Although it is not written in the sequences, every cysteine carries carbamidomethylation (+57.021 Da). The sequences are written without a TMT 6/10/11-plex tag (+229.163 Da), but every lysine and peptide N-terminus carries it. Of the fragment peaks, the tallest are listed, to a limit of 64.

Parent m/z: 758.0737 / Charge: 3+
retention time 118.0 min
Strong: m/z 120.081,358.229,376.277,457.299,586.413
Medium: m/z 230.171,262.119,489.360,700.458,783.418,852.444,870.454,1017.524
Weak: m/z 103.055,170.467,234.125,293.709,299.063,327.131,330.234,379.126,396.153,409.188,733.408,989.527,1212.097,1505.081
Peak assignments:
376.277	y1 +K
489.360	y2 +I
586.413	y3 +P
293.709	y3²⁺
700.458	y4 +N
358.229	b1 +Q
457.299	b2 +V
783.418	b5 +PND
870.454	b6 +S
1017.524	b7 +F
852.444	b6-H2O
330.234	a1
989.527	a7
234.125	int. FN-CO
262.119	int. FN
327.131	int. PND
409.188	int. FFN
120.081	immonium F
230.171	whole tag
Match: QVPNDSFFNFFNPIK (99%)
PTMs: only the fixed ones | Formula: C103[13C]8H160N22[15N]2O27 | Intensity explained: 93% | Bond coverage: 9 of 14 | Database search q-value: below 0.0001 | Precursor neutral mass: 2271.199 Da

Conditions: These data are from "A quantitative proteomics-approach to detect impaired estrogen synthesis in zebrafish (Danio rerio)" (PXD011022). Biological source: Danio rerio. Sample details: material: testis; time: 21 days exposure. For digestion, trypsin was used. Instrument | Q Exactive.